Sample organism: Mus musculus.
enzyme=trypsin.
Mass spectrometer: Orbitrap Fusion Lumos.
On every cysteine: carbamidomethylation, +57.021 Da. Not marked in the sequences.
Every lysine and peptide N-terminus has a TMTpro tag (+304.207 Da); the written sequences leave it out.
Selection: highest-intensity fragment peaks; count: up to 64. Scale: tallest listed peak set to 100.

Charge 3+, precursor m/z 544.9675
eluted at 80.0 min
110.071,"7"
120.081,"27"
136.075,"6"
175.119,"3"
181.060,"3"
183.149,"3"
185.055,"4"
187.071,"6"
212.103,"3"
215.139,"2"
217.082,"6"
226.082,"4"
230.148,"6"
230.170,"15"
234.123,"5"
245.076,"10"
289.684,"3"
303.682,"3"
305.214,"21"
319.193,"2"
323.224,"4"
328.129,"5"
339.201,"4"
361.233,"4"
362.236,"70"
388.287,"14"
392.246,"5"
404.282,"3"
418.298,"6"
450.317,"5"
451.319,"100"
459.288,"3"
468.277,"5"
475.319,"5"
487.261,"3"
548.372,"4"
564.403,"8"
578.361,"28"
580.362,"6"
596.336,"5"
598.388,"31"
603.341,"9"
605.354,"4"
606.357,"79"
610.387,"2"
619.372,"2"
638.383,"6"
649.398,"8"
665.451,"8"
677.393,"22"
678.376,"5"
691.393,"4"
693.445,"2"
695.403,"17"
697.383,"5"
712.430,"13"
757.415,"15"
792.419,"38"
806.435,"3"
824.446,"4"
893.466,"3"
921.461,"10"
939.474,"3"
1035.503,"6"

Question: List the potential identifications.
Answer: GPFADENFK
Confidence in the match: high

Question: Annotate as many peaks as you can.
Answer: 120.081 -> imm. F; 187.071 -> internal AD; 217.082 -> internal DE-CO; 245.076 -> internal DE; 305.214 -> tag ion; 362.236 -> b1; 451.319 -> y1; 459.288 -> b2; 578.361 -> a3; 598.388 -> y2; 606.357 -> b3; 649.398 -> a4; 677.393 -> b4; 695.403 -> y3-NH3; 712.430 -> y3; 792.419 -> b5; 824.446 -> y4-NH3; 893.466 -> a6; 921.461 -> b6; 939.474 -> y5-NH3; 1035.503 -> b7

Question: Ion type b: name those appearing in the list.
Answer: b1, b2, b3, b4, b5, b6 and b7.

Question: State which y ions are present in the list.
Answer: y1, y2 and y3.

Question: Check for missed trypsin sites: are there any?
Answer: None.